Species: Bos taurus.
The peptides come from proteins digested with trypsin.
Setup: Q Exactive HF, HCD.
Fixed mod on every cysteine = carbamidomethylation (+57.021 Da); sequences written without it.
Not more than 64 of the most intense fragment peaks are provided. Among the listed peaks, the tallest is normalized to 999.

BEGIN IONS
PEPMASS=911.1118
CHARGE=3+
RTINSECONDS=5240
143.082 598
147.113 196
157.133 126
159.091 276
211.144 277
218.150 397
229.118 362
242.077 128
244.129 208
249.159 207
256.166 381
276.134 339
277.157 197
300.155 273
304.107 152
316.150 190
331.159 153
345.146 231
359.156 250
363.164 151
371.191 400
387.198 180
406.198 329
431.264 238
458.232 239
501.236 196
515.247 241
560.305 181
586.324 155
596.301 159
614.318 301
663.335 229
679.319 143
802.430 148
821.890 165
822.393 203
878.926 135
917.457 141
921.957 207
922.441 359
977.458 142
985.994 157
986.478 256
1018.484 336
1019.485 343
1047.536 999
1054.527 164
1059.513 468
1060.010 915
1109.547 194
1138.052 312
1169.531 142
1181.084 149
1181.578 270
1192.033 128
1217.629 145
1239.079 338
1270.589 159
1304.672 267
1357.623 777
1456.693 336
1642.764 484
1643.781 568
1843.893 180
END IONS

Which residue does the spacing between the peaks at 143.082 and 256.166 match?
Gap: 113.084 | Match: leucine or isoleucine (L/I) | Residue mass: 113.084

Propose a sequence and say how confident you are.
AALDSGVFQSIWVSTDHDEIENVAK, probability 0.99

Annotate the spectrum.
1060.010 = y18++ isotope, 1357.623 = y12, 143.082 = b2, 1643.781 = y14 isotope, 1642.764 = y14, 1059.513 = y18++, 371.191 = b4, 218.150 = y2, 256.166 = b3, 229.118 = internal LD, 276.134 = internal FQ, 1456.693 = y13, 614.318 = b7, 159.091 = imm(W), 300.155 = internal ALD, 1181.578 = y21++ isotope, 359.156 = internal DSGV, 515.247 = b6, 458.232 = b5, 431.264 = y4, 244.129 = internal SGV, 921.957 = y16++, 822.393 = y14++ isotope, 147.113 = y1, 316.150 = internal LDS, 560.305 = y5, 821.890 = y14++, 1054.527 = y9, 1270.589 = y11, 596.301 = b7-H2O, 586.324 = a7, 363.164 = internal FQS, 1181.084 = y21++, 802.430 = y7, 679.319 = y12++, 977.458 = y17-NH3++, 1169.531 = y10, 917.457 = y8
Likely co-fragmented peptide: LYEISGIPVEDIEFAK, charge 2, m/z 911.98; its peaks: 277.157 = b2, 406.198 = b3, 663.335 = b6, 1047.536 = y9, 1304.672 = y12